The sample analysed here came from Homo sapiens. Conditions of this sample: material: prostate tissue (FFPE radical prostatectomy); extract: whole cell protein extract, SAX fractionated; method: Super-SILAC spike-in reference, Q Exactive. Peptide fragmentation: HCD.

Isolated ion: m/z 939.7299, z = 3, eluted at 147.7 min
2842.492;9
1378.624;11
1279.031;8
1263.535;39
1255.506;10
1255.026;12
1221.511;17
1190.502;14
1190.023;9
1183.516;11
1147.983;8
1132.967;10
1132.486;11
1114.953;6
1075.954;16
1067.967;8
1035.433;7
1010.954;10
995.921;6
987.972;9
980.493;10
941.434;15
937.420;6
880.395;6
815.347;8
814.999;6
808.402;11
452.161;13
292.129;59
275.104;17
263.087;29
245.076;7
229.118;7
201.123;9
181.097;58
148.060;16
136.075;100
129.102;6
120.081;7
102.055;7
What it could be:
  YQC[Carbamidomethyl]AC[Carbamidomethyl]NPGYHSTPDRLFC[Carbamidomethyl]VDIDE: fairly high, 90%
Modifications: carbamidomethylation on C3, carbamidomethylation on C5 and carbamidomethylation on C18; Formula: C119H173N33O41S3; Calculated mass: 2816.1629 Da; Error: +1.8 ppm; Matched intensity: 62%; Residues whose order the peaks leave open: Y1-Q2, P7-T12, P13-D20
Assignments: y1 = 148.06, y2 = 263.09, y11 = 1378.62, y17^2 = 1010.95, y18^2 = 1067.97, y19^2 = 1147.98, y20^2 = 1183.52, y21^2 = 1263.54, b2 = 292.13, b3 = 452.16, b20^2 = 1221.51, y2-18 = 245.08, y21-17^2 = 1255.03, b2-17 = 275.10, internal DI-28 = 201.12, internal DI = 229.12, immonium E = 102.06, immonium F = 120.08, immonium Y = 136.08